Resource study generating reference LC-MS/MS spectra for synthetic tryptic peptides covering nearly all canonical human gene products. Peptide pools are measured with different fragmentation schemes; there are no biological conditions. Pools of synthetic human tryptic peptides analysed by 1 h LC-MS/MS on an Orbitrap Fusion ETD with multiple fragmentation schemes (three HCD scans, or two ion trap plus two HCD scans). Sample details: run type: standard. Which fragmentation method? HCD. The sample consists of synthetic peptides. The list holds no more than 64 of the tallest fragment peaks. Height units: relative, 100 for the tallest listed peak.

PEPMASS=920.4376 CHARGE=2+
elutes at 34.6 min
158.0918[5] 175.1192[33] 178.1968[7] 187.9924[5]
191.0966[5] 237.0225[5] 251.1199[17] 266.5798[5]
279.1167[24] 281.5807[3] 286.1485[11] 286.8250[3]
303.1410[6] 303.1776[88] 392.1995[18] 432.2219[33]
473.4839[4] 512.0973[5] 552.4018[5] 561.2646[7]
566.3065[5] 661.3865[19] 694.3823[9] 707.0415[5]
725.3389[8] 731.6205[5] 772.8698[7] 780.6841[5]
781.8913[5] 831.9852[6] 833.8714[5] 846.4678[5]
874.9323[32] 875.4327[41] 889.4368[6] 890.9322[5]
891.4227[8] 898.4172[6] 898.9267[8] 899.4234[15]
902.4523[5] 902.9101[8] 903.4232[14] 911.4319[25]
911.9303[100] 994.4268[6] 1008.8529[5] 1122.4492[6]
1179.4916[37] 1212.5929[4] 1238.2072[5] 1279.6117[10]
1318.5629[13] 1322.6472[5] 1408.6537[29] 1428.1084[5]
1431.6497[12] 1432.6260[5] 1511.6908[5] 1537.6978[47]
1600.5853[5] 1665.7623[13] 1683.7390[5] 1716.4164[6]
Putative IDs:
1. MFLLRGQC[Carbamidomethyl]C[Carbamidomethyl]LEEQR 0.99
Mods: carbamidomethylation on C8 and carbamidomethylation on C9
Monoisotopic mass: 1838.8590 Da
Bonds covered: 8 of 13
Observed mass: 1838.861 Da
Marked peaks: y1 +R = 175.1192, y2 +Q = 303.1776, y3 +E = 432.2219, y4 +E = 561.2646, y9 = 1179.4916, b2 +MF = 279.1167, b3 +L = 392.1995, b5 +LR = 661.3865, b7 +GQ = 846.4678, b10 +C[Carbamidomethyl]C[Carbamidomethyl]L = 1279.6117, b11 +E = 1408.6537, b12 +E = 1537.6978, b13 +Q = 1665.7623, y1-NH3 = 158.0918, y2-NH3 = 286.1485, y10-NH3 = 1318.5629, y11-NH3 = 1431.6497, y12-NH3++ = 772.8698, a2 = 251.1199, prec-H2O++ = 911.4319, prec-NH3++ = 911.9303